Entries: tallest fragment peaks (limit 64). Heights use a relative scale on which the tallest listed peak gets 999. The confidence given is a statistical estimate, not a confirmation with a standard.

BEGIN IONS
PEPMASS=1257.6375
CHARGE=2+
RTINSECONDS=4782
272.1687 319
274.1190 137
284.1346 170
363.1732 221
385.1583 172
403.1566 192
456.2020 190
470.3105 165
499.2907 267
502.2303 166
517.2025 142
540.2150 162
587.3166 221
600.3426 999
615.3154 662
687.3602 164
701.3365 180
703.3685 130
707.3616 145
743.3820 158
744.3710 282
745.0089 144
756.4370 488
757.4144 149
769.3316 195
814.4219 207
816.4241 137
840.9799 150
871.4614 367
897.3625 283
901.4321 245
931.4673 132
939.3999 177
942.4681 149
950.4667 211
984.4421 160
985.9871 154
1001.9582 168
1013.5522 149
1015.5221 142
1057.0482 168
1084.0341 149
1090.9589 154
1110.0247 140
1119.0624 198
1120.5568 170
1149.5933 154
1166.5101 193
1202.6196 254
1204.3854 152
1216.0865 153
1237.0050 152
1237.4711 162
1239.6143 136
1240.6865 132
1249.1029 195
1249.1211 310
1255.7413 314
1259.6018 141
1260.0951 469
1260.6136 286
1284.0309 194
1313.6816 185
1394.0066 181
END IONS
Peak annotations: 272.1687 -> y2 +PR; 499.2907 -> y4 +NL; 600.3426 -> y5 +T; 756.4370 -> y7 +GV; 871.4614 -> y8 +D; 1313.6816 -> y12; 950.4667 -> y18^2+; 274.1190 -> b2 +C[+57.0215]L; 403.1566 -> b3 +E; 502.2303 -> b4 +V; 615.3154 -> b5 +L; 743.3820 -> b6 +Q; 814.4219 -> b7 +A; 901.4321 -> b8 +S; 385.1583 -> b3-H2O; 587.3166 -> a5; 1249.1211 -> parent-NH3^2+
Best candidate: C[+57.0215]LEVLQASDNAIESLDGVTNLPR - very strong, 99%
PTMs: carbamidomethylation on C1 | Molecular formula: C105H176N30O39S | Monoisotopic mass: 2513.2432 Da | Explained intensity: 38% | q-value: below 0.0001 | Organism: Homo sapiens | Precursor neutral mass: 2513.260 Da

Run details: The sample derives from Homo sapiens. Sample details: material: esophagogastric junction tissue. Digest: trypsin. What were the spectra measured on? autoflex.